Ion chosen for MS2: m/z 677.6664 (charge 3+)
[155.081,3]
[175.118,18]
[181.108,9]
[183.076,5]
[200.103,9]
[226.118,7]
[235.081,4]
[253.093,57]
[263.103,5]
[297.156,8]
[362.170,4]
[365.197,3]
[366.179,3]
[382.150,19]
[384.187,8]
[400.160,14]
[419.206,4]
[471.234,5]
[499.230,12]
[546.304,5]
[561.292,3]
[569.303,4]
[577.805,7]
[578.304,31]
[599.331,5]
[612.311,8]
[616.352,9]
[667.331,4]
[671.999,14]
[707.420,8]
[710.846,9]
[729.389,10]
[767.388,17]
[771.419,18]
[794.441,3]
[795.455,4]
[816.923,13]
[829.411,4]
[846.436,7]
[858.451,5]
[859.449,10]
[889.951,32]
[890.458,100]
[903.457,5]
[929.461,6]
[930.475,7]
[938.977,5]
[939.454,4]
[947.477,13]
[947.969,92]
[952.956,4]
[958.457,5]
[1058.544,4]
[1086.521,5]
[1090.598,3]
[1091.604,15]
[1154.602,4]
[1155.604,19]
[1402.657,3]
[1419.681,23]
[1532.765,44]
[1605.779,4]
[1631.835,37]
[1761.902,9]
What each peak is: 175.118: y1 | 235.081: b2-H2O | 253.093: b2 | 263.103: internal-DF | 362.170: internal-DFV | 382.150: b3-H2O | 400.160: b3 | 471.234: a4 | 499.230: b4 | 599.331: y5-NH3 | 612.311: b5 | 616.352: y5 | 829.411: y7-NH3 | 846.436: y7 | 889.951: y15(2+) | 947.477: y16(2+) | 958.457: y8-NH3 | 1086.521: y9-NH3 | 1402.657: y12-NH3 | 1419.681: y12 | 1532.765: y13 | 1631.835: y14
ID: HDFVLSTQQETEGLRDR [near certain, 99%]
Formula: C85H135N27O31 | Calculated mass: 2029.9817 Da | Share of listed intensity explained: 40% | Backbone bonds with an ion: 8 of 16 | From protein: Uncharacterized protein (SMACR_05423, A0A8S8ZIX9) | Residues: 307-323

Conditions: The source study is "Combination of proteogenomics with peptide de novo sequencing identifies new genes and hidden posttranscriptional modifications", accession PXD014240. Sample from Sordaria macrospora. Sample conditions: strain: R19027 (wild type); genotype: wild type; genome: PRJNA391581; material: mycelium; time: 7 days; medium: BMM liquid medium; method: trypsin digestion, pH 8. Protease: trypsin.